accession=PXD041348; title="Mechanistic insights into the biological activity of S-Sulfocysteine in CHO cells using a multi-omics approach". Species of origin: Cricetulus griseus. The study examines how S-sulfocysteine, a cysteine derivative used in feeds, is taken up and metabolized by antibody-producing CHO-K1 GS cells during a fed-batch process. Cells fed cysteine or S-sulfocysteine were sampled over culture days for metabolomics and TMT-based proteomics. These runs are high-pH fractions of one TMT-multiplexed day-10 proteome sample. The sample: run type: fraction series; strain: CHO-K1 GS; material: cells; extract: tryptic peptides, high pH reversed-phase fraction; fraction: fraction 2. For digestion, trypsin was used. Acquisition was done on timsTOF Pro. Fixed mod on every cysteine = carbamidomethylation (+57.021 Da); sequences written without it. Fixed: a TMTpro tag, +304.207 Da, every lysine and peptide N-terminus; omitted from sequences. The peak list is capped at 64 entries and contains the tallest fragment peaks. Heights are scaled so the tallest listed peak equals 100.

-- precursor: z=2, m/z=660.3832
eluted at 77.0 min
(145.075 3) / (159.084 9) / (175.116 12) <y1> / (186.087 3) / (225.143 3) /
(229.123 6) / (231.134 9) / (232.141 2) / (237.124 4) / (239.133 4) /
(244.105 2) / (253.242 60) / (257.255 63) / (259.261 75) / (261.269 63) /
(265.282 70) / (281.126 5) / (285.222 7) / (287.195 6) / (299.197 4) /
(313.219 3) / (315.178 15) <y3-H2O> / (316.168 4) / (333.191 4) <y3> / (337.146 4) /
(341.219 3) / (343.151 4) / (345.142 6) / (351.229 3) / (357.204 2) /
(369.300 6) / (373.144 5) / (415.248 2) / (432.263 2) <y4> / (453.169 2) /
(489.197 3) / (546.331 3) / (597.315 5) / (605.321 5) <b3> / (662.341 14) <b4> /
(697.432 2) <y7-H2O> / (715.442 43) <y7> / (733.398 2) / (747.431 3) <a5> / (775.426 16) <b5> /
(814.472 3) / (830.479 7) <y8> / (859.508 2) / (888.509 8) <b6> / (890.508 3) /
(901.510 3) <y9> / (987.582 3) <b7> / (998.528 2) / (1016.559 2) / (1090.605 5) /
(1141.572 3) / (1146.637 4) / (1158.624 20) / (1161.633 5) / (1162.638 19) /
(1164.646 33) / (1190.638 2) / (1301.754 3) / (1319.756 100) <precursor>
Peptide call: NADGLIVASR, 99%
Modified residues: only the fixed ones | Formula: C50[13C]7H99N15[15N]2O18 | Monoisotopic mass: 1318.7530 Da | Share of listed intensity explained: 30% | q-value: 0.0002 | Protein: tRNA (adenine(58)-N(1))-methyltransferase non-catalytic subunit TRM6 (Trmt6, G3GSC9) | Taxon: Cricetulus griseus | Measured neutral mass: 1318.752 Da | Stretches of unproven order: A8-S9